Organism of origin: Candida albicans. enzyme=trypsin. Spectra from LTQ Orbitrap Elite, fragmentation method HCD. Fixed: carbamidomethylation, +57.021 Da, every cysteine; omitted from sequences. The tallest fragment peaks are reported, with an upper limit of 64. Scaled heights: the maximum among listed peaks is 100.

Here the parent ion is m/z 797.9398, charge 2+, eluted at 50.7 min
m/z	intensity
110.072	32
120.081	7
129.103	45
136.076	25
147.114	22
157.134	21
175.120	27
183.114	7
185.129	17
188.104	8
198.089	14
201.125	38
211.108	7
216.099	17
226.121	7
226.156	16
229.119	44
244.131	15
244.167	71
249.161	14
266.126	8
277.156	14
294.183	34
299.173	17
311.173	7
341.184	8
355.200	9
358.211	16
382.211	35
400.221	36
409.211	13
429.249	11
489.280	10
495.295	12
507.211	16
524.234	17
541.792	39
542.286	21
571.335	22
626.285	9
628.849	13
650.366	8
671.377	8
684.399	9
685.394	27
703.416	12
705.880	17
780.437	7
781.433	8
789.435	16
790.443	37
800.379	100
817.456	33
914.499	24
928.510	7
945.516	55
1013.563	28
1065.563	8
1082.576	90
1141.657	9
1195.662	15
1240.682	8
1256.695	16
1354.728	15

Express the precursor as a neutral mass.
Result 1593.865 Da; calc: (m/z − 1.00728) × 2.

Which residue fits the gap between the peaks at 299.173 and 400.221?
With a residue mass of 101.048, threonine (T) matches the gap of 101.048.

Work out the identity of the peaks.
* 175.12 = y1 +R
* 489.28 = y4 +NSI
* 703.42 = y6 +TI
* 817.46 = y7 +N
* 945.52 = y8 +Q
* 1082.58 = y9 +H
* 541.79 = y9²⁺
* 1195.66 = y10 +I
* 705.88 = y12²⁺ +NT
* 185.13 = b2 +AL
* 299.17 = b3 +N
* 400.22 = b4 +T
* 650.37 = b6 +IH
* 358.21 = y3-NH3
* 382.21 = b4-H2O
* 495.30 = b5-H2O
* 157.13 = a2
* 789.44 = prec-NH3²⁺
* 110.07 = immonium H

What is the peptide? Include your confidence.
ALNTIHQNTINSIR, near certain, 99%

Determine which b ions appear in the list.
b2, b3, b4 and b6.

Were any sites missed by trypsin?
No site was missed.

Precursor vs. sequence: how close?
Using the theoretical m/z of 797.9366, one obtains an error of +4.0 ppm.